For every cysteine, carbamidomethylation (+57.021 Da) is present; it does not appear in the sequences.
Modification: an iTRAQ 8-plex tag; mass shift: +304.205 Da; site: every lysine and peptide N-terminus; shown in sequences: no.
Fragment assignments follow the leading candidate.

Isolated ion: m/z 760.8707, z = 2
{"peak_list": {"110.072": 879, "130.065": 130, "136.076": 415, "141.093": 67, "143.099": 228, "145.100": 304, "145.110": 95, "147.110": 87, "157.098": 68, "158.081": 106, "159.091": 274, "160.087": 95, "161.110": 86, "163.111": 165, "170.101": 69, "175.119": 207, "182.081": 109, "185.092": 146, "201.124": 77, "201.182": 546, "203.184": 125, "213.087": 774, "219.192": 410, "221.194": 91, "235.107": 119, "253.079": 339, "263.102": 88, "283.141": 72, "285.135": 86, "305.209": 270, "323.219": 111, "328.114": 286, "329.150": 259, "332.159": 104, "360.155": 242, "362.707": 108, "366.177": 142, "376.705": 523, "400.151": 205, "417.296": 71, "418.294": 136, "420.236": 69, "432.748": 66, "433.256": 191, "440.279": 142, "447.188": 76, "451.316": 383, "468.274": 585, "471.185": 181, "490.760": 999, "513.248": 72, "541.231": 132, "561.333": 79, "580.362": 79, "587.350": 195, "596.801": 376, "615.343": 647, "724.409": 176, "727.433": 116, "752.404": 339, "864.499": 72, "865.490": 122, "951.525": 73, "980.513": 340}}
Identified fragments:
y1 +Y 182.081
y2 +F 329.150
y4 +PD 541.231
b1 +Y 468.274
b2 +F 615.343
b3 +H 752.404
b4 +L 865.490
b5 +D 980.513
b5++ 490.760
b7++ +PD 596.801
a1 440.279
a2 587.350
a3 724.409
internal DP-CO 185.092
internal DP 213.087
internal DF-CO 235.107
internal DF 263.102
internal FH 285.135
internal DPD 328.114
internal PDF 360.155
internal HLD 366.177
internal FHLD 513.248
imm H 110.072
imm Y 136.076
Proposed sequence: YFHLDPDFY [firm]
Mods: only the fixed ones | Theoretical neutral mass: 1519.7290 Da | Matched intensity: 54% | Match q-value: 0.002 | Species: Penaeus vannamei | Residues the ladder does not order: P6-D7

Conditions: Species of origin: Penaeus vannamei. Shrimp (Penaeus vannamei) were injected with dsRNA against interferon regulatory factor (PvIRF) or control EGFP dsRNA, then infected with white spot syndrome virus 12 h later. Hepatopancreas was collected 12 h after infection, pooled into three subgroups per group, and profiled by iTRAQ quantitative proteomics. Recorded for this sample: material: hepatopancreas; treatment: white spot syndrome virus infection; time: 12 h post infection. The proteins had been digested by trypsin. Which instrument? Q Exactive HF.